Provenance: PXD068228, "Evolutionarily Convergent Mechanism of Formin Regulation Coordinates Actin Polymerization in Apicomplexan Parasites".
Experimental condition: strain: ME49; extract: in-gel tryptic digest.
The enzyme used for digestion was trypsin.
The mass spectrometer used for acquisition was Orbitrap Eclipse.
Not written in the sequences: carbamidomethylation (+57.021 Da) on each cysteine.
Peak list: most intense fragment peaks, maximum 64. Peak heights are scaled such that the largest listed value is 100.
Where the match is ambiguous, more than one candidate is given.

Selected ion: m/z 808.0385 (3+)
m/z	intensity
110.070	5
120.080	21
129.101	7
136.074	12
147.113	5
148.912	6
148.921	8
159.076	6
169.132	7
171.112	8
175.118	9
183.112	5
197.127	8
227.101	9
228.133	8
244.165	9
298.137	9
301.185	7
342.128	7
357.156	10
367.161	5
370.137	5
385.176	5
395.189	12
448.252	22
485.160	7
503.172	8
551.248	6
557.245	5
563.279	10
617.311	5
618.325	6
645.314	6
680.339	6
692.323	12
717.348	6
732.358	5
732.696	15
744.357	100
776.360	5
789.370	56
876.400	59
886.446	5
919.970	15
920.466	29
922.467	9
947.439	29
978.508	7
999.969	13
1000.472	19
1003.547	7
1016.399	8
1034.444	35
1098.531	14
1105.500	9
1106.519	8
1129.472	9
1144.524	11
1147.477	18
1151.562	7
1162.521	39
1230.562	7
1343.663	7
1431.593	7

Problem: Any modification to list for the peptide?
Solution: No, none.

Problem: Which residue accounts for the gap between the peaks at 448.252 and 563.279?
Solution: The interval measures 115.027 and matches aspartate (D), residue mass 115.027.

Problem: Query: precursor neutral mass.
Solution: It comes to 2421.094 Da, via (m/z − 1.00728) × 3.

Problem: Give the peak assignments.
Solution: 147.11 (y1) | 244.17 (y2) | 301.19 (y3) | 448.25 (y4) | 563.28 (y5) | 692.32 (y6) | 789.37 (y7) | 395.19 (y7^2) | 876.40 (y8) | 947.44 (y9) | 1105.50 (y11) | 1162.52 (y12) | 503.17 (b6) | 1147.48 (b12) | 129.10 (y1-18) | 1144.52 (y12-18) | 485.16 (b6-18) | 1016.40 (b11-18) | 1129.47 (b12-18) | 159.08 (int AS) | 171.11 (int LG) | 227.10 (int PE) | 298.14 (int APE) | 342.13 (int PED) | 120.08 (F immonium)

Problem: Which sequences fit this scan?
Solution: GSGDDAPEASFLLGASASPEDFGPK
Estimated confidence: high, 99%

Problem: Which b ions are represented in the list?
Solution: b6 and b12.

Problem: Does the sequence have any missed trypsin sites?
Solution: Missed sites: 0.

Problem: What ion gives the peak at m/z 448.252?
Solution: The m/z 448.252 peak is y4, meaning the last 4 residues (FGPK), charge 1+.

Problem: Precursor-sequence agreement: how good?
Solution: The calculated m/z equals 808.0397; accordingly, the error equals -1.5 ppm.